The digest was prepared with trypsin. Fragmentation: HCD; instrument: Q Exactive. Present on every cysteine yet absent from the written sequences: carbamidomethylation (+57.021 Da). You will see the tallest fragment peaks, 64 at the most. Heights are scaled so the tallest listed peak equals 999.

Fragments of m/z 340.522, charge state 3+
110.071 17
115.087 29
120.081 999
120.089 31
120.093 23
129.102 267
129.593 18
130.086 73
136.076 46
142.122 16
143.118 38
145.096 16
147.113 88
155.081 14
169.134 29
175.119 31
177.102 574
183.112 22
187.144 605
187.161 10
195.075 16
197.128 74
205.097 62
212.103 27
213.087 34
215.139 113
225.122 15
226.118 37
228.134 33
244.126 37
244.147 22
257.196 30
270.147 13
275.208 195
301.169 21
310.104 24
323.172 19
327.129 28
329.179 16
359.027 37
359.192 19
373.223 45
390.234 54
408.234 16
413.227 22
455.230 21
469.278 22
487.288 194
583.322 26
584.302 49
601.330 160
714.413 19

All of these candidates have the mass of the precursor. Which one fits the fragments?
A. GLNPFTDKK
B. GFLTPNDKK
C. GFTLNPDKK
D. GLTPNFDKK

C

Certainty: high
Assignments: y1 at 147.11; y2 at 275.21; y3 at 390.23; y4 at 487.29; y4^2 at 244.15; y5 at 601.33; y5^2 at 301.17; y6 at 714.41; y7^2 at 408.23; b2 at 205.10; y1-H2O at 129.10; y1-NH3 at 130.09; y2-H2O at 257.20; y2-NH3^2 at 129.59; y4-H2O at 469.28; y5-H2O at 583.32; y5-NH3 at 584.30; a2 at 177.10; internal TL-CO at 187.14; internal TL-H2O at 197.13; internal NP at 212.10; internal PD at 213.09; internal TL at 215.14; internal LN at 228.13; internal NPD at 327.13; internal TLN at 329.18; imm(F) at 120.08